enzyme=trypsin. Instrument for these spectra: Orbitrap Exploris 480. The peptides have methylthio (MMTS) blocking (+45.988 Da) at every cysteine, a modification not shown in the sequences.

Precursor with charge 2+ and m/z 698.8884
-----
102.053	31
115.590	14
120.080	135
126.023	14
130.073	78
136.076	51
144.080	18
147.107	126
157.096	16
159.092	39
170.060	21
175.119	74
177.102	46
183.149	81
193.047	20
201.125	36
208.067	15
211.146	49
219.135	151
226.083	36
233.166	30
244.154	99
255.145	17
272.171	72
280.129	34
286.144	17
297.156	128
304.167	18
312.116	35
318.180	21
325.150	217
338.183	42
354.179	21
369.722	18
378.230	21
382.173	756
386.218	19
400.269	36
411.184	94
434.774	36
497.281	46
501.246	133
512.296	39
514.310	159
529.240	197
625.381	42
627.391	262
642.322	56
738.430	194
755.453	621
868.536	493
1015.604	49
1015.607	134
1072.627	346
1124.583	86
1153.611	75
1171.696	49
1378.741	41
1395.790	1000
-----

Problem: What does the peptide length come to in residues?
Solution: 12 residues.

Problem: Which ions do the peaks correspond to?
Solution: 120.08 is imm. F, 157.10 is int VG, 226.08 is b_2+, 297.16 is a_3+, 304.17 is int VGF, 318.18 is int GFI, 325.15 is b_3+, 354.18 is a_4+, 378.23 is y_6++, 382.17 is b_4+, 400.27 is y_3+, 434.77 is y_7++, 497.28 is y_4-NH3+, 501.25 is a_5+, 512.30 is int QLNR, 514.31 is y_4+, 529.24 is b_5+, 627.39 is y_5+, 642.32 is b_6+, 738.43 is y_6-NH3+, 755.45 is y_6+, 868.54 is y_7+, 1015.60 is y_8+, 1072.63 is y_9+, 1153.61 is b_10+, 1171.70 is y_10+

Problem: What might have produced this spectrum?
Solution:
  (pyro)-QNVGFIQLNRPK (secure)

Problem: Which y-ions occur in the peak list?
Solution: y3, y4, y5, y6, y7, y8, y9 and y10.

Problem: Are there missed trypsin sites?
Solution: The peptide contains none.

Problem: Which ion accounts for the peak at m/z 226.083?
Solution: m/z 226.083 = b_2+; the first 2 residues (QN), charge 1+.

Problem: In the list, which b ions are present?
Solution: b2, b3, b4, b5, b6 and b10.